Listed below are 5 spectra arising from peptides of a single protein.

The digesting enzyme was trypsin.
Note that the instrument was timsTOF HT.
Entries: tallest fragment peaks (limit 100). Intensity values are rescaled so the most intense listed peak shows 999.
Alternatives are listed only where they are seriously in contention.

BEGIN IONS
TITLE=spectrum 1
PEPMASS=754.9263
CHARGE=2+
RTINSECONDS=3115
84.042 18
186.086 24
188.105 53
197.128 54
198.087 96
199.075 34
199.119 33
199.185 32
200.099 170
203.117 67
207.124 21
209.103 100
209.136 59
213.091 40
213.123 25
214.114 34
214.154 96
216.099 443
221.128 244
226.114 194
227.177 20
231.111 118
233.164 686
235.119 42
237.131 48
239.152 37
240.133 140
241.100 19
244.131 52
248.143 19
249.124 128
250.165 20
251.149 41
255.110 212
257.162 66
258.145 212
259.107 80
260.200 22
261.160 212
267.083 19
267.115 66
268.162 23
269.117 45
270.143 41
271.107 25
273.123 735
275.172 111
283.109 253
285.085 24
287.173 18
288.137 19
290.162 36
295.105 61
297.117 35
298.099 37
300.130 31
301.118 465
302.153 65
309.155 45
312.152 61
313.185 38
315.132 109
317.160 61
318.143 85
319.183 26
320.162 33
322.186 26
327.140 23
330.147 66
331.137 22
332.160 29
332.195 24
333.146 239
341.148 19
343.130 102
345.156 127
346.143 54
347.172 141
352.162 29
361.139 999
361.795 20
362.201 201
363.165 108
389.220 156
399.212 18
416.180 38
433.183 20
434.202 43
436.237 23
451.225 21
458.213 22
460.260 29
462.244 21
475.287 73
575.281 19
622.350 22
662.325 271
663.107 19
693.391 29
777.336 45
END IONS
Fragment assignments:
  275.172 y2
  362.201 y3
  475.287 y4
  622.350 y5
  693.391 y6
  261.160 b2
  389.220 b3
  460.260 b4
  575.281 b5
  257.162 y2-18
  258.145 y2-17
  233.164 a2
Proposed peptide: IFQADKLAFLSQK (prob. 99%)

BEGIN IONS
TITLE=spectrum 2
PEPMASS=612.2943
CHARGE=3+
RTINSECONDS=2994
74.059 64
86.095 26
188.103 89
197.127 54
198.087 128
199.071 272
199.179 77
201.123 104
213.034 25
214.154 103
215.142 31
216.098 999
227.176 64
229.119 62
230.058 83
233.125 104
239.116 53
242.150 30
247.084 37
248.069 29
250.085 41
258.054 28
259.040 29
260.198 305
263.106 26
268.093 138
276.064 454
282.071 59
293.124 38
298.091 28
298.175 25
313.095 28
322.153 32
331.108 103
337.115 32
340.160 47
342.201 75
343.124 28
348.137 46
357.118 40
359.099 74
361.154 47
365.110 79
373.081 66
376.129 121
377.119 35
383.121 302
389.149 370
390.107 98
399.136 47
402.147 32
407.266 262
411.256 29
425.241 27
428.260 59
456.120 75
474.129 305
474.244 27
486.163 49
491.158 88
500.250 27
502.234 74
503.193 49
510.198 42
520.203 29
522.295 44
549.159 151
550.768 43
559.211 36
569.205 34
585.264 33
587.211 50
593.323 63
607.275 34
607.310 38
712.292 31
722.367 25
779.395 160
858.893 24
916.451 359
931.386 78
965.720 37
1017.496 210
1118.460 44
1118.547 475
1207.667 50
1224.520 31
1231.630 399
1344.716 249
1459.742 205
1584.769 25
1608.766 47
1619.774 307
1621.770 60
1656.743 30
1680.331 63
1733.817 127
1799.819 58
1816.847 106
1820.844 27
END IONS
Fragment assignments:
  74.059 y1^2
  260.198 y2
  407.266 y3
  522.295 y4
  593.323 y5
  722.367 y6
  779.395 y7
  916.451 y8
  1017.496 y9
  1118.547 y10
  1231.630 y11
  1344.716 y12
  1459.742 y13
  1619.774 y14
  1733.817 y15
  216.098 b2
  376.129 b3
  491.158 b4
  500.250 y9-18^2
  550.768 y10-18^2
  607.310 y11-18^2
  858.893 y15-17^2
  198.087 b2-18
  199.071 b2-17
  359.099 b3-17
  474.129 b4-17
  587.211 b5-17
  1224.520 b11-18
  188.103 a2
  348.137 a3
  199.179 int LL-28
  201.123 int DL-28
  227.176 int LL
  229.119 int DL
  239.116 int TH
  248.069 int C[Carbamidomethyl]D-28
  276.064 int C[Carbamidomethyl]D
  322.153 int TTH-18
  340.160 int TTH
  342.201 int DLL
  389.149 int C[Carbamidomethyl]DL
  390.107 int NC[Carbamidomethyl]D
  502.234 int C[Carbamidomethyl]DLL
  503.193 int NC[Carbamidomethyl]DL
  86.095 Imm-L/I
Proposed peptide: TNC[Carbamidomethyl]DLLTTHGEADFLK (prob. 99%)

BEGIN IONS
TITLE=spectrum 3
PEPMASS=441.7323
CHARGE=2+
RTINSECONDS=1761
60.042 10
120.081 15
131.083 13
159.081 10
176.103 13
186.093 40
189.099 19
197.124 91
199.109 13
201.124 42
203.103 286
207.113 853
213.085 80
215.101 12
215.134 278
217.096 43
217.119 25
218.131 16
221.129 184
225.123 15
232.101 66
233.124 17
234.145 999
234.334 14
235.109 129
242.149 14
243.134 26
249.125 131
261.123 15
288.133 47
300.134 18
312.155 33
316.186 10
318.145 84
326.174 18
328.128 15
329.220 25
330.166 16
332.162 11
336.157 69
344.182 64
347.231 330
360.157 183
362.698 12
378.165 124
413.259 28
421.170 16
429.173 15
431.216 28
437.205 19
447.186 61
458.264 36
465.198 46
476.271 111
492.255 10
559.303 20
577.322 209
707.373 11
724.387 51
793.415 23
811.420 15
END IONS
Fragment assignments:
  234.145 y2
  347.231 y3
  476.271 y4
  577.322 y5
  724.387 y6
  362.698 y6^2
  811.420 y7
  217.119 y2-17
  329.220 y3-18
  458.264 y4-18
  559.303 y5-18
  793.415 y7-18
  288.133 b3-18
  131.083 a2
  312.155 int EIS-18
  318.145 int SFT-18
  330.166 int EIS
  336.157 int SFT
  344.182 int TEI
  360.157 int FTE-18
  378.165 int FTE
  431.216 int TEIS
  465.198 int SFTE
  120.081 Imm-F
Proposed peptide: ASFTEISK (prob. 99%)

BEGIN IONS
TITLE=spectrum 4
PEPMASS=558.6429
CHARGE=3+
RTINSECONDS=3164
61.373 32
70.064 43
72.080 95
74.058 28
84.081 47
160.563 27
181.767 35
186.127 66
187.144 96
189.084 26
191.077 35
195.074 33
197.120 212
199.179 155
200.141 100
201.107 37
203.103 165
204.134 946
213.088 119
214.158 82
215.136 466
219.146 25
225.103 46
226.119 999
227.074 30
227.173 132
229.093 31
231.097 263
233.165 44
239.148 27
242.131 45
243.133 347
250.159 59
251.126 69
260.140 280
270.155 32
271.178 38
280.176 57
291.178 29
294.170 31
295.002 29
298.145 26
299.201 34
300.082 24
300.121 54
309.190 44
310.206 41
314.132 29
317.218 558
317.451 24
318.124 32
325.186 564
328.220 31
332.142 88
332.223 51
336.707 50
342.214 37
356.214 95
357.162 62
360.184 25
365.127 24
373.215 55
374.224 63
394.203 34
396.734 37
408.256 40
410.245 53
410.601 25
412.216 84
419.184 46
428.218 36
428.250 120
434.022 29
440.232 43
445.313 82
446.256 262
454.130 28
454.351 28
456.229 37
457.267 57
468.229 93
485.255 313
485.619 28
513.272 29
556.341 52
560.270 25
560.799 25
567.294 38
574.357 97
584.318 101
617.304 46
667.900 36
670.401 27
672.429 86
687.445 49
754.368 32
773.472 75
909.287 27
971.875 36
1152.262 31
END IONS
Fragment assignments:
  204.134 y2
  317.218 y3
  446.256 y4
  280.176 y5^2
  672.429 y6
  773.472 y7
  260.140 b2
  485.255 b4
  243.133 b4^2
  584.318 b5
  428.250 y4-18
  242.131 b2-18
  468.229 b4-17
  567.294 b5-17
  314.132 int TET-18
  325.186 int PQV
  328.220 int TLL
  332.142 int TET
  412.216 int PQVS
  456.229 int MPQV
  457.267 int ETLL
  70.064 Imm-P
  72.080 Imm-V
  84.081 Imm-K-17
Proposed peptide: KMPQVSTETLLEIGK (prob. 99%)

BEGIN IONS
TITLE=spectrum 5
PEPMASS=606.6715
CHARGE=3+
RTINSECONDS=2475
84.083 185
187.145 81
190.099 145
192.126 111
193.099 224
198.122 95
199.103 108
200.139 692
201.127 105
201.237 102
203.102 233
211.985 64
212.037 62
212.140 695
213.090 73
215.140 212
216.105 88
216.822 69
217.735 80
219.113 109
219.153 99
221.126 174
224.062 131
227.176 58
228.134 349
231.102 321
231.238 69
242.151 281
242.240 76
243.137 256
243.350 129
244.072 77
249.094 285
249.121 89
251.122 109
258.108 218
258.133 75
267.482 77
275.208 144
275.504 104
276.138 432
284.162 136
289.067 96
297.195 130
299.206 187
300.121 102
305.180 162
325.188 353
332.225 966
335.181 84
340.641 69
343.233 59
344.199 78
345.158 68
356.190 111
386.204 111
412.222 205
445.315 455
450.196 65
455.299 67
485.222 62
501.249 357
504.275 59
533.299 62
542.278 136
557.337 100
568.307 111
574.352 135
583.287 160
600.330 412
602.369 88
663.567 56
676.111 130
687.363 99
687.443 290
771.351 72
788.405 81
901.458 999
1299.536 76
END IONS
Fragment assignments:
  275.208 y2
  332.225 y3
  445.315 y4
  574.352 y5
  687.443 y6
  276.138 b2
  501.249 b4
  788.405 b7
  687.363 b12^2
  557.337 y5-17
  212.140 b2-64
  583.287 b5-17
  299.206 int IGK
  325.188 int PQV
  412.222 int PQVS
Proposed peptide: KM[Oxidation]PQVSTETLLEIGKK (prob. 99%)

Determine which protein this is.
Albumin (LOC106041911, A0A8B9EC57, Anser cygnoides).

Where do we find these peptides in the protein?
IFQADKLAFLSQK (238-250), ASFTEISK (254-261), TNCDLLTTHGEADFLK (418-433), KMPQVSTETLLEIGK (442-456), KMPQVSTETLLEIGKK (442-457).

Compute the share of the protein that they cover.
53 of 627 residues covered (8%).